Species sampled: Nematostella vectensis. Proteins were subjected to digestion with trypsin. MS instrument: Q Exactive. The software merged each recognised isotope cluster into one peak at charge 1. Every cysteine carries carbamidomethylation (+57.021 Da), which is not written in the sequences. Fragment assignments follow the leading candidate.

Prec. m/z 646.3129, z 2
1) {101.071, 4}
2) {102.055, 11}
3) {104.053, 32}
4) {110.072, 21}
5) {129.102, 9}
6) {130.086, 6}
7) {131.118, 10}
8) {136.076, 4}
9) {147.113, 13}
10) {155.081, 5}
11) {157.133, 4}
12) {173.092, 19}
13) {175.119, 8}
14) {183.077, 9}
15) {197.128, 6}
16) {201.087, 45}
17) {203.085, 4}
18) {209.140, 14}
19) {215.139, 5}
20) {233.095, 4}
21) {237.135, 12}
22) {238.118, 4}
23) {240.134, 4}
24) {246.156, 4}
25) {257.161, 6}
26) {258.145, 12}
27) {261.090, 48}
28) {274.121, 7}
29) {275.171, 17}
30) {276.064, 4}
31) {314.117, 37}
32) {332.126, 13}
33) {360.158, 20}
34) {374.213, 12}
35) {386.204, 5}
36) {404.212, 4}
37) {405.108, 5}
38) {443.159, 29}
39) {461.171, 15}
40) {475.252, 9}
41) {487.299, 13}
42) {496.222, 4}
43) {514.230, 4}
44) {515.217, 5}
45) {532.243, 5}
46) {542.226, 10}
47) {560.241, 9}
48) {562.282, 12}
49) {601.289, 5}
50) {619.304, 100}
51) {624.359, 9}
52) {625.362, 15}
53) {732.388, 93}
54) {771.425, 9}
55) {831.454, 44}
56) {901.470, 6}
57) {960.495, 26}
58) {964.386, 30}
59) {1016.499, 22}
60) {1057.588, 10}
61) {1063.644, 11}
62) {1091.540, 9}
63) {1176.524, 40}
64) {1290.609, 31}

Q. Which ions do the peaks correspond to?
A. imm(Q) 101.071 | a1 102.055 | imm(M) 104.053 | y1-H2O 129.102 | y1-NH3 130.086 | y1 147.113 | a2 173.092 | b2-H2O 183.077 | b2 201.087 | int. AM 203.085 | int. ME-CO 233.095 | y2-H2O 257.161 | y2-NH3 258.145 | int. ME 261.090 | y2 275.171 | b3-H2O 314.117 | b3 332.126 | int. MEV 360.158 | y3-H2O 386.204 | y3 404.212 | b4-H2O 443.159 | b4 461.171 | y4 475.252 | a5 532.243 | b5-H2O 542.226 | b5 560.241 | y5 562.282 | y6-H2O 601.289 | y6 619.304 | y7 732.388 | y8 831.454 | y9 960.495 | y10 1091.540

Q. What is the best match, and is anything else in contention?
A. EAMEVIGSAEQK
Posterior probability: 99%
Could also be: none close